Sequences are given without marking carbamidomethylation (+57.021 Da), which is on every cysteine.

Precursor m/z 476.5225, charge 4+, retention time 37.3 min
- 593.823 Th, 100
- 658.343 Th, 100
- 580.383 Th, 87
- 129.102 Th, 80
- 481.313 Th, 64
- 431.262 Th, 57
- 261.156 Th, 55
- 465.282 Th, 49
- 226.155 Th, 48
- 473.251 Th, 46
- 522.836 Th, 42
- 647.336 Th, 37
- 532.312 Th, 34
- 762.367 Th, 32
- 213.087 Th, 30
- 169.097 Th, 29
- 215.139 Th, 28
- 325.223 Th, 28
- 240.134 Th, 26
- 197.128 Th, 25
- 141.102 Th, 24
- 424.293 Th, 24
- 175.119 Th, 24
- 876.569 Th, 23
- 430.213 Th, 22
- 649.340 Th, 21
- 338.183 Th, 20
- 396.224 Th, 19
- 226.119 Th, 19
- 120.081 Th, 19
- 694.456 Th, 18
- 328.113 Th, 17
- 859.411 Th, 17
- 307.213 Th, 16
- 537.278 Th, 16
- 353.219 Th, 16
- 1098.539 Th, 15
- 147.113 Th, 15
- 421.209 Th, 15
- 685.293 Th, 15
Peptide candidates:
1) KPVVGVPKPAAPDDTGINK - 0.99
Mods: none | Formula: C85H143N23O26 | Calculated mass: 1902.0575 Da | Precursor error: +1.8 ppm | Intensity explained: 66% | Cleavages seen: 13 of 18 | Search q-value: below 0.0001 | From protein: Microneme protein, putative (TGME49_208730, S8GKM2) | Location: 428-446 | Taxon: Toxoplasma gondii | Order taken from the database: K1-P2, P7-K8, P9-A11, G16-I17
Ion assignments: y(1)-H2O 129.10, internal-PA-CO 141.10, y(1) 147.11, internal-PA 169.10, internal-PV 197.13, internal-PD 213.09, b(2) 226.16, internal-PAA 240.13, y(2) 261.16, b(3)-H2O 307.21, b(3) 325.22, internal-PDD 328.11, internal-PVVG 353.22, y(8)-H2O(2+) 421.21, b(4) 424.29, y(8)(2+) 430.21, y(4) 431.26, internal-PKPAA 465.28, b(5) 481.31, b(11)(2+) 522.84, y(5) 532.31, b(6) 580.38, y(6) 647.34, y(7) 762.37, y(8) 859.41, y(11) 1098.54

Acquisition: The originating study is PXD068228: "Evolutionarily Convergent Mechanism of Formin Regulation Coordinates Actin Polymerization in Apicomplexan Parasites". The sample comes from Toxoplasma gondii ME49. Sample details: strain: ME49; extract: in-gel tryptic digest. The proteins had been digested by trypsin. Mass spectrometer used: Orbitrap Eclipse.